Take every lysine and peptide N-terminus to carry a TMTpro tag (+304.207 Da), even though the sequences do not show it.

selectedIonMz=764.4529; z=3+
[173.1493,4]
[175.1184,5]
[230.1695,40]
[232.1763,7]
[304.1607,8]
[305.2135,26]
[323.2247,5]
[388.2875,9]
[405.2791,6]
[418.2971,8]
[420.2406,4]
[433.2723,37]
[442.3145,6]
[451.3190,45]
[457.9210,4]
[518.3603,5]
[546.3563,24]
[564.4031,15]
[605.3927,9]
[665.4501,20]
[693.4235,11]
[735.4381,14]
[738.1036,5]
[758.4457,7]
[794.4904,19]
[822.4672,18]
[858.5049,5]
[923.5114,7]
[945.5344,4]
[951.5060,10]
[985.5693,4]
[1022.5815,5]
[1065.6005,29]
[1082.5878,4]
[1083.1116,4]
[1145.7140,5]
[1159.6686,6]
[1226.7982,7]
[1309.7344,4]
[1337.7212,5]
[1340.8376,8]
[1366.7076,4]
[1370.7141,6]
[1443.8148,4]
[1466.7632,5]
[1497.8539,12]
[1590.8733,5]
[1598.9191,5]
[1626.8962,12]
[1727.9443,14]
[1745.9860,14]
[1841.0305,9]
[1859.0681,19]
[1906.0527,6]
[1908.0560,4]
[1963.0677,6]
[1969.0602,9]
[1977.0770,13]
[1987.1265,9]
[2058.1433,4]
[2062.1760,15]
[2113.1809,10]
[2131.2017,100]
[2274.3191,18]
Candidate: QIFEENKETLK (99%)
Mods: only the fixed ones
Molecular formula: C85[13C]21H174N18[15N]6O30
Monoisotopic mass: 2290.3354 Da
Error: +0.6 ppm
Intensity explained: 48%
Bonds covered: 10 of 10
Protein match: Transmembrane protein 208 (Tmem208, Q9CR96)
Protein's organism: Mus musculus
Residues the ladder does not order: none
Ions assigned: 305.2135 -> whole tag | 405.2791 -> a1 | 433.2723 -> b1 | 451.3190 -> y1 | 518.3603 -> a2 | 546.3563 -> b2 | 564.4031 -> y2 | 605.3927 -> y5-NH3^2 | 665.4501 -> y3 | 693.4235 -> b3 | 735.4381 -> y7^2 | 758.4457 -> prec-H2O^3 | 794.4904 -> y4 | 822.4672 -> b4 | 923.5114 -> a5 | 951.5060 -> b5 | 1226.7982 -> y5 | 1340.8376 -> y6 | 1497.8539 -> b7 | 1598.9191 -> y8 | 1626.8962 -> b8 | 1727.9443 -> b9 | 1745.9860 -> y9 | 1841.0305 -> b10 | 1859.0681 -> y10

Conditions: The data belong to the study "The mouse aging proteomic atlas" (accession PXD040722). Source organism: Mus musculus. Recorded for this sample: strain: C57BL/6J; genotype: wild type; mixed in run: ages 6, 15, 24 and 30 months. Protease for the digest: trypsin. Source instrument: Orbitrap Fusion Lumos.